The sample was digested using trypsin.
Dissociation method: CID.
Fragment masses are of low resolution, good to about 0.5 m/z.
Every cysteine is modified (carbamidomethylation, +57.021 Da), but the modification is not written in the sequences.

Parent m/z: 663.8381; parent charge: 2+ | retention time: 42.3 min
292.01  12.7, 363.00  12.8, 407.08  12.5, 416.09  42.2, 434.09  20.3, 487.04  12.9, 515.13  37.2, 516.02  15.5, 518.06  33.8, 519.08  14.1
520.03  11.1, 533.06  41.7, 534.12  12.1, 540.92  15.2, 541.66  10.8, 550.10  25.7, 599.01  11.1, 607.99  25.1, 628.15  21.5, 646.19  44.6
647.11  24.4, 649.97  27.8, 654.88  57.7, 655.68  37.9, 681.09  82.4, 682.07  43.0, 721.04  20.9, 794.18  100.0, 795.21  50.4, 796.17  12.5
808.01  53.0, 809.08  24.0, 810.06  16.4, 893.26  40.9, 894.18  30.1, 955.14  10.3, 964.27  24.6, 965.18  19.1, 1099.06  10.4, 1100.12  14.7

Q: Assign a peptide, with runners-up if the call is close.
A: SFGAAVIYNQEK 99%

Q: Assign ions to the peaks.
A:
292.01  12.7 b(3), 363.00  12.8 b(4), 407.08  12.5 none, 416.09  42.2 b(5)-H2O, 434.09  20.3 b(5), 487.04  12.9 none, 515.13  37.2 none, 516.02  15.5 none, 518.06  33.8 y(4), 519.08  14.1 y(4) iso1
520.03  11.1 none, 533.06  41.7 b(6), 534.12  12.1 b(6) iso1, 540.92  15.2 none, 541.66  10.8 none, 550.10  25.7 none, 599.01  11.1 none, 607.99  25.1 none, 628.15  21.5 b(7)-H2O, 646.19  44.6 b(7)
647.11  24.4 b(7) iso1, 649.97  27.8 none, 654.88  57.7 parent-H2O++, 655.68  37.9 none, 681.09  82.4 y(5), 682.07  43.0 y(5) iso1, 721.04  20.9 none, 794.18  100.0 y(6), 795.21  50.4 y(6) iso1, 796.17  12.5 none
808.01  53.0 none, 809.08  24.0 none, 810.06  16.4 none, 893.26  40.9 y(7), 894.18  30.1 y(7) iso1, 955.14  10.3 none, 964.27  24.6 y(8), 965.18  19.1 y(8) iso1, 1099.06  10.4 none, 1100.12  14.7 none